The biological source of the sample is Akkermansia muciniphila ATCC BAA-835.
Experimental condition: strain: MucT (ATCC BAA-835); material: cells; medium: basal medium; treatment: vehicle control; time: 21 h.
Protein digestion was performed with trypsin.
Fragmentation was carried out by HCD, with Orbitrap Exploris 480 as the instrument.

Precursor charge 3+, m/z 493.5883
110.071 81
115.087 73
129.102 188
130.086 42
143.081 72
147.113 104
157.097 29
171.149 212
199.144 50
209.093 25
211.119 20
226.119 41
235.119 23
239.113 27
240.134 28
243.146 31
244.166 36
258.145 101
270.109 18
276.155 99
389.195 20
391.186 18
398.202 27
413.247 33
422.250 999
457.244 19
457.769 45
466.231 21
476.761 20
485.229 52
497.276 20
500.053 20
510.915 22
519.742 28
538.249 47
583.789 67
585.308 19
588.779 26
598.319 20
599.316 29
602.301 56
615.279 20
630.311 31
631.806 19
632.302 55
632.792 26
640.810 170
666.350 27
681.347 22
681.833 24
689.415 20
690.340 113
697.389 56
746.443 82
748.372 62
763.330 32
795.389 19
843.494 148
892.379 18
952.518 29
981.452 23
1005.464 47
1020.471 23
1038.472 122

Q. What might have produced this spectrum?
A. VVNKGGEEKFDEK (prob. 0.99)

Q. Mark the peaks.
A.
147.113: y_1+ +K
276.155: y_2+ +E
391.186: y_3+ +D
538.249: y_4+ +F
666.350: y_5+ +K
795.389: y_6+ +E
398.202: y_6++
981.452: y_8+ +GE
1038.472: y_9+ +G
519.742: y_9++
583.789: y_10++ +K
640.810: y_11++ +N
690.340: y_12++ +V
199.144: b_2+ +VV
602.301: b_11++
129.102: y_1-H2O+
130.086: y_1-NH3+
258.145: y_2-H2O+
389.195: y_6-H2O++
1020.471: y_9-H2O+
631.806: y_11-H2O++
632.302: y_11-NH3++
681.833: y_12-NH3++
171.149: a_2+
243.146: internal KGG
Likely co-fragmented peptide: AAPGDKVTVK, 2+, precursor 493.29. Ions: b_2+ 143.081, b_3+ 240.134, y_6+ 689.415, y_7+ 746.443, y_8+ 843.494